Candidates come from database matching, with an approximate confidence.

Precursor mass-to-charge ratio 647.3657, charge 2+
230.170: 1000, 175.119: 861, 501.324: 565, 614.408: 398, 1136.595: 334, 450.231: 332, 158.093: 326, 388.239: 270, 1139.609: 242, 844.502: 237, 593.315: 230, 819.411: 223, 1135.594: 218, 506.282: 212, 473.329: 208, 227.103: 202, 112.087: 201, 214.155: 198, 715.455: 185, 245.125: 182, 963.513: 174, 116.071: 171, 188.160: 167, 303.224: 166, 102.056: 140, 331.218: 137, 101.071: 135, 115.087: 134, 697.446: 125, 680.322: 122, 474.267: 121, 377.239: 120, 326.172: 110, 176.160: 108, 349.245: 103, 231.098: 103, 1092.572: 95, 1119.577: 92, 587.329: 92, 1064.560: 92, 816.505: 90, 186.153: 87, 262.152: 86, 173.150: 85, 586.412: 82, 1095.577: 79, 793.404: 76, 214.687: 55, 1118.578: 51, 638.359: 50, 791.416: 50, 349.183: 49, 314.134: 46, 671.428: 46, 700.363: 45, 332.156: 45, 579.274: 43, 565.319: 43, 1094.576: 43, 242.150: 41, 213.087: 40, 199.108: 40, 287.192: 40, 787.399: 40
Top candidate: (+229.16)-TGLLTETSSR 99%
Modifications: a TMT 6/10/11-plex tag on the N-terminus; Formula: C51[13C]4H97N14[15N]O20; Mass error: +2.3 ppm; Bond coverage: 9 of 9; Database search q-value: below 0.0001; Protein match: CAP-Gly domain-containing linker protein 1 (Clip1, Q922J3); Protein's organism: Mus musculus; Measured neutral mass: 1292.717 Da
Ions assigned: tag ion = 230.17, y1 = 175.12, b3 = 501.32, b4 = 614.41, y4 = 450.23, y1-NH3 = 158.09, b2 = 388.24, b6 = 844.50, a3 = 473.33, R-NH3 immonium = 112.09, b5 = 715.46, y2-NH3 = 245.13, y9 = 963.51, a1 = 303.22, E immonium = 102.06, b1 = 331.22, b5-H2O = 697.45, y6 = 680.32, internal TE = 231.10, a6 = 816.51, y2 = 262.15, a4 = 586.41, y7 = 793.40, parent-H2O++ = 638.36, y3 = 349.18, y3-NH3 = 332.16, y5 = 579.27, internal TE-H2O = 213.09
Probably co-isolated: (+229.16)-FESPEVAER (2+), giving y4 = 474.27, b2 = 506.28, b3 = 593.32, y6 = 700.36, y7 = 787.40, b5 = 819.41

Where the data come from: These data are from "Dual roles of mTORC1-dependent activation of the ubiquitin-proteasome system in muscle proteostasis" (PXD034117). The biological source of the sample is Mus musculus. Conditions of this sample: material: skeletal muscle. Protease: trypsin. Data were collected on Q Exactive HF.